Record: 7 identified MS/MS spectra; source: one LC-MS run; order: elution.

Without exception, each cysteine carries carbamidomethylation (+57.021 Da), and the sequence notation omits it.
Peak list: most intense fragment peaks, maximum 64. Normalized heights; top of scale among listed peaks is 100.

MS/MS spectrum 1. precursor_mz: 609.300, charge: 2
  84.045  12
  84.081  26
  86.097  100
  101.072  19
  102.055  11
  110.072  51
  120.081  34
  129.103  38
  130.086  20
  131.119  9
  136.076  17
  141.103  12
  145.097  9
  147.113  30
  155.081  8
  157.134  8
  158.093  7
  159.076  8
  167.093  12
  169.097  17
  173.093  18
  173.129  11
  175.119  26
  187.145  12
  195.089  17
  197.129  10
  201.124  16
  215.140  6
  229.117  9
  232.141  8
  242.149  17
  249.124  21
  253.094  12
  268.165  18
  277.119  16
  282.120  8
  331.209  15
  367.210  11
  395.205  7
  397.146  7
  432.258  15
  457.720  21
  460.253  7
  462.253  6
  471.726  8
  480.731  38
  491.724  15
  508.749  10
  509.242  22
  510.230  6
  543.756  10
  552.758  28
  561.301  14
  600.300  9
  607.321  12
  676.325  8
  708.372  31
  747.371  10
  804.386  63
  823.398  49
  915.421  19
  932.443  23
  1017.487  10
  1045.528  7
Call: LSGHDTFEVGR (99%)
Marked peaks: y1+ at 175.119; y2+ at 232.141; y3+ at 331.209; y4+ at 460.253; y5+ at 607.321; y6+ at 708.372; y7+ at 823.398; y8++ at 480.731; y9++ at 509.242; y10++ at 552.758; b2+ at 201.124; b4+ at 395.205; b5+ at 510.230; y1-NH3+ at 158.093; y8-H2O++ at 471.726; y10-H2O++ at 543.756; a2+ at 173.129; a4+ at 367.210; parent-H2O++ at 600.300; int. GH-CO at 167.093; int. GH at 195.089; int. EV at 229.117; int. TF at 249.124; int. HD at 253.094; int. FE at 277.119; int. SGH at 282.120; int. SGHD at 397.146; E-H2O immonium at 84.045; L/I immonium at 86.097; E immonium at 102.055; H immonium at 110.072; F immonium at 120.081
Likely also present: ATIQGADESGLR (2+), giving b2+ at 173.093; y4+ at 432.258; y5+ at 561.301; y6+ at 676.325; y8+ at 804.386; y9+ at 932.443; y10+ at 1045.528

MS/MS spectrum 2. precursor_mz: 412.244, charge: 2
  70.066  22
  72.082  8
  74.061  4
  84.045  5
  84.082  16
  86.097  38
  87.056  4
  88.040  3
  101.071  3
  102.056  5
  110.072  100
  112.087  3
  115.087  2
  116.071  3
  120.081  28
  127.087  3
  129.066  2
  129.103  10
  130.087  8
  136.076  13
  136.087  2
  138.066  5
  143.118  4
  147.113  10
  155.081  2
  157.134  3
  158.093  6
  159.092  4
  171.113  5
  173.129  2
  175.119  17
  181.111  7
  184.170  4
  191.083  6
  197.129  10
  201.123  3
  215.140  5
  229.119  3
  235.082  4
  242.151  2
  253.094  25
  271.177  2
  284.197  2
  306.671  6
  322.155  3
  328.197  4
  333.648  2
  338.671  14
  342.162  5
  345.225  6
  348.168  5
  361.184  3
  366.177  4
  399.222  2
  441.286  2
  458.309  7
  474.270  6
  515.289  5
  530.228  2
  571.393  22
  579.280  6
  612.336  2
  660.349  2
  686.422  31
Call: HDILGLR (99%)
Marked peaks: y1+ at 175.119; y3+ at 345.225; y4+ at 458.309; y5+ at 571.393; y6+ at 686.422; b2+ at 253.094; b3+ at 366.177; y1-NH3+ at 158.093; y2-NH3+ at 271.177; y3-NH3+ at 328.197; y4-NH3+ at 441.286; b2-H2O+ at 235.082; b3-H2O+ at 348.168; int. LG-CO at 143.118; int. LG at 171.113; int. DI-CO at 201.123; int. DI at 229.119; int. ILG at 284.197; int. DILG at 399.222; L/I immonium at 86.097; D immonium at 88.040; H immonium at 110.072; R-NH3 immonium at 112.087

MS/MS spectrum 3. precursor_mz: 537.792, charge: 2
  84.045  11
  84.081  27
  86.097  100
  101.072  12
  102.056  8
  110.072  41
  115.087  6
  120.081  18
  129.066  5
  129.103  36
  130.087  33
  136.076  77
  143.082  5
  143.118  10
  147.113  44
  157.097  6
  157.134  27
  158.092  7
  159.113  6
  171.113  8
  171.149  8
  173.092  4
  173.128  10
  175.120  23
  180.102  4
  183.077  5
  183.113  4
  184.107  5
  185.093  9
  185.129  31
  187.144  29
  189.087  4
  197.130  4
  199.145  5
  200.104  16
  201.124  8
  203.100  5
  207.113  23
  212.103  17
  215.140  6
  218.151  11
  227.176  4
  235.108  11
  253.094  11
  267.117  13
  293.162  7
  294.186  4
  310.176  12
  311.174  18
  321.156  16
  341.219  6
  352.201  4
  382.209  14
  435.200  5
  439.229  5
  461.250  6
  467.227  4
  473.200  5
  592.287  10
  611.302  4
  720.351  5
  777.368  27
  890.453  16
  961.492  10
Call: IALGQMNTAR (99%)
Marked peaks: y1+ at 175.120; y4+ at 461.250; y5+ at 592.287; y6+ at 720.351; y7+ at 777.368; y8+ at 890.453; y9+ at 961.492; b2+ at 185.129; y1-NH3+ at 158.092; a2+ at 157.134; Q-NH3 immonium at 84.045; L/I immonium at 86.097; Q immonium at 101.072

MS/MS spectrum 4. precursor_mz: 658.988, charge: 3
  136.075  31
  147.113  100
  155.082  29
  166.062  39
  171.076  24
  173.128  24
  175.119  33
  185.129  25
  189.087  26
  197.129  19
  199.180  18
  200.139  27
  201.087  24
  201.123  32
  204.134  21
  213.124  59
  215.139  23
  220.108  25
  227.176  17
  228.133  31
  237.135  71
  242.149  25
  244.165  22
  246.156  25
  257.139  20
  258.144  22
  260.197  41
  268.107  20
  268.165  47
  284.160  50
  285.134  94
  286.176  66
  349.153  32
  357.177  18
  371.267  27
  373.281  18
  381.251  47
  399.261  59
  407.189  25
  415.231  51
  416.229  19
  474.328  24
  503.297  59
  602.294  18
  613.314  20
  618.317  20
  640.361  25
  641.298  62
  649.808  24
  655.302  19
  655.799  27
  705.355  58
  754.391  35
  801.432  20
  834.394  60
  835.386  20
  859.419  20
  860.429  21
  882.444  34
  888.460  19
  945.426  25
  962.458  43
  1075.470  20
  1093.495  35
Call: FHNLELQMQESDAREK (99%)
Marked peaks: y1+ at 147.113; y4+ at 503.297; y5+ at 618.317; y6+ at 705.355; y7+ at 834.394; y8+ at 962.458; y9+ at 1093.495; b2+ at 285.134; b5+ at 641.298; b6+ at 754.391; b7+ at 882.444; y2-H2O+ at 258.144; y3-NH3+ at 415.231; y8-NH3+ at 945.426; y9-H2O+ at 1075.470; a2+ at 257.139; a5+ at 613.314; int. NLE at 357.177

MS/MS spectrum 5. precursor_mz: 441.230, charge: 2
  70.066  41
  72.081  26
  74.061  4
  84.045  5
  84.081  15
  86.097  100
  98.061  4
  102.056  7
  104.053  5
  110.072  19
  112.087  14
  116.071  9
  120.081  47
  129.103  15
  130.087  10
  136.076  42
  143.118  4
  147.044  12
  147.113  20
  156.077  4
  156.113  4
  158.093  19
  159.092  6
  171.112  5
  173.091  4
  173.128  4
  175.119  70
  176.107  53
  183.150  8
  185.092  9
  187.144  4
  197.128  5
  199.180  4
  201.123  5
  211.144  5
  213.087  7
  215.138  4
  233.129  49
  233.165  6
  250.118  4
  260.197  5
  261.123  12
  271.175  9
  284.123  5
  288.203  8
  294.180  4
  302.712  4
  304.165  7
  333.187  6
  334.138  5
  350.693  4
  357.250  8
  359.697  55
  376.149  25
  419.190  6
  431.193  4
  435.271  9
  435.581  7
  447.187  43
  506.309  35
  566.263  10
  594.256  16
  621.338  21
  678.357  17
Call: M(ox)LDAFIR (90%)
Marked peaks: y1+ at 175.119; y2+ at 288.203; y3+ at 435.271; y4+ at 506.309; y5+ at 621.338; b2+ at 261.123; b3+ at 376.149; b4+ at 447.187; b5+ at 594.256; y1-NH3+ at 158.093; y2-NH3+ at 271.175; b2-CH4SO+ at 197.128; a2+ at 233.129; a5+ at 566.263; int. DAF at 334.138; L/I immonium at 86.097; M immonium at 104.053; R-NH3 immonium at 112.087; F immonium at 120.081

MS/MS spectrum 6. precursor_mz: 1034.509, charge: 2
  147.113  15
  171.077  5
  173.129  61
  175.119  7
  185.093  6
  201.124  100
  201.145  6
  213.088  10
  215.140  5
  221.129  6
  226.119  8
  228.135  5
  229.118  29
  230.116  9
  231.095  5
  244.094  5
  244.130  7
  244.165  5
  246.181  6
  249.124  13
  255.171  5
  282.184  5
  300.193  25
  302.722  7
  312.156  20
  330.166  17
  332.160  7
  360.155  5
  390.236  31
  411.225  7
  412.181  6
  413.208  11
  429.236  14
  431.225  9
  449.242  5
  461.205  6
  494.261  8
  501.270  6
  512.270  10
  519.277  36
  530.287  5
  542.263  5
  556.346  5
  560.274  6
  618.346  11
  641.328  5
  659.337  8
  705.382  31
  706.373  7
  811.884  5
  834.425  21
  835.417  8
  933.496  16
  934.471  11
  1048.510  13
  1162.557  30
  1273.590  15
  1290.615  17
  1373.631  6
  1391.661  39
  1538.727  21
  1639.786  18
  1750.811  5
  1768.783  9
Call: TVVETFTQNDVESVEGSVK (99%)
Marked peaks: y1+ at 147.113; y2+ at 246.181; y4+ at 390.236; y5+ at 519.277; y6+ at 618.346; y7+ at 705.382; y8+ at 834.425; y9+ at 933.496; y10+ at 1048.510; y11+ at 1162.557; y12+ at 1290.615; y13+ at 1391.661; y14+ at 1538.727; y15+ at 1639.786; b2+ at 201.124; b3+ at 300.193; b4+ at 429.236; b5+ at 530.287; y5-H2O+ at 501.270; y12-NH3+ at 1273.590; y15-NH3++ at 811.884; y16-H2O+ at 1750.811; b3-H2O+ at 282.184; b4-H2O+ at 411.225; b5-H2O+ at 512.270; b6-H2O+ at 659.337; a2+ at 173.129; int. TF-CO at 221.129; int. GSV-H2O at 226.119; int. VE at 229.118; int. TQ at 230.116; int. GSV at 244.130; int. TF at 249.124; int. VET-H2O at 312.156; int. VET at 330.166

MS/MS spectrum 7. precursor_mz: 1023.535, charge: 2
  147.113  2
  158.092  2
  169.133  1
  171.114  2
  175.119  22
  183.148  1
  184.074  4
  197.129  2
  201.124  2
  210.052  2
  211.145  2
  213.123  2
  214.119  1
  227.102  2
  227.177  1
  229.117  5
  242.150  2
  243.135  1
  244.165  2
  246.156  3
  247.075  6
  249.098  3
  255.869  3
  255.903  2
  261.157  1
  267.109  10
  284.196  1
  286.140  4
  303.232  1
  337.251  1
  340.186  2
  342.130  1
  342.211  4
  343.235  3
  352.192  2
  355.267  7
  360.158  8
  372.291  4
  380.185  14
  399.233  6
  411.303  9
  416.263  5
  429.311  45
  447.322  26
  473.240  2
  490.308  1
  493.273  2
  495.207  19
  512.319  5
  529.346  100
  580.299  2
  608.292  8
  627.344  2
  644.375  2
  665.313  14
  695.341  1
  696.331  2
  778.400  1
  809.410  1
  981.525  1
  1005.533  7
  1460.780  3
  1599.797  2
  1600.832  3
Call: (ac)-SHIISDVVNTVSDFFPVK (90%)
Marked peaks: y1+ at 147.113; y3+ at 343.235; y4+ at 490.308; b2+ at 267.109; b4+ at 493.273; b5+ at 580.299; b6+ at 695.341; b2-H2O+ at 249.098; b13-H2O++ at 696.331; a3+ at 352.192

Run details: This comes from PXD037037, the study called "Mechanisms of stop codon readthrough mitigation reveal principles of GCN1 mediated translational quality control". The study covers Caenorhabditis elegans and Homo sapiens. The digest was prepared with trypsin. The fragmentation method was HCD, and the measurements were made on Q Exactive HF.